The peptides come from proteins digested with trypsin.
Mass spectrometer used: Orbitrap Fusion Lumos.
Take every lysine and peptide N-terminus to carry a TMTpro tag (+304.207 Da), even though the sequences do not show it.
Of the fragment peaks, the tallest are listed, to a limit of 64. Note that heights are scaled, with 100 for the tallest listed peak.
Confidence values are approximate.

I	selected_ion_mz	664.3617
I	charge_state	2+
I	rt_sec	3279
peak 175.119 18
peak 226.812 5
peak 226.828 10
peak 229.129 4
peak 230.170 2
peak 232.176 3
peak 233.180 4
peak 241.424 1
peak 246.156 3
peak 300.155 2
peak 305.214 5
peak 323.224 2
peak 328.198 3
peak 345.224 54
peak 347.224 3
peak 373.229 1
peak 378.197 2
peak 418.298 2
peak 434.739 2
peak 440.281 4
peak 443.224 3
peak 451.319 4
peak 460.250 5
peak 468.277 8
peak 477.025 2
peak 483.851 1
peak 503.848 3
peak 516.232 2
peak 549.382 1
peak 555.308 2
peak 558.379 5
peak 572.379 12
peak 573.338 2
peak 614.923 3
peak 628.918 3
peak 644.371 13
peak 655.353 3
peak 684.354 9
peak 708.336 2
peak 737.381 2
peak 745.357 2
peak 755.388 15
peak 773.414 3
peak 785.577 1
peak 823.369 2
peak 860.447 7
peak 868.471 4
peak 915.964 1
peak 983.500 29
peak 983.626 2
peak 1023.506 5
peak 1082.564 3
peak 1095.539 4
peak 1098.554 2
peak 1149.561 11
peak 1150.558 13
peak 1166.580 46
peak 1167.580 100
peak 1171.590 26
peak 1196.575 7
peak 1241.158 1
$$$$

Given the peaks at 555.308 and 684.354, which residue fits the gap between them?
The gap equals 129.046 and corresponds to glutamate (E), which has a residue mass of 129.043.

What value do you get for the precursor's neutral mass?
The neutral mass is 1326.709 Da, from (m/z − 1.00728) × 2.

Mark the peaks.
175.12 y(1), 246.16 y(2), 345.22 y(3), 460.25 y(4), 573.34 y(5), 644.37 y(6), 773.41 y(7), 860.45 y(8), 468.28 b(1), 555.31 b(2), 684.35 b(3), 755.39 b(4), 868.47 b(5), 983.50 b(6), 1082.56 b(7), 229.13 y(2)-NH3, 328.20 y(3)-NH3, 443.22 y(4)-NH3, 737.38 b(4)-H2O, 440.28 a(1), 655.35 precursor-H2O(2+), 300.16 internal ALD, 305.21 intact tag

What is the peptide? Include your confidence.
1. YSEALDVAR (firm)

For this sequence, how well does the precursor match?
Error in ppm: -1.2 (calculated m/z 664.3625).

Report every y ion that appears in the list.
y1, y2, y3, y4, y5, y6, y7 and y8.

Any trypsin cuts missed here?
No missed sites.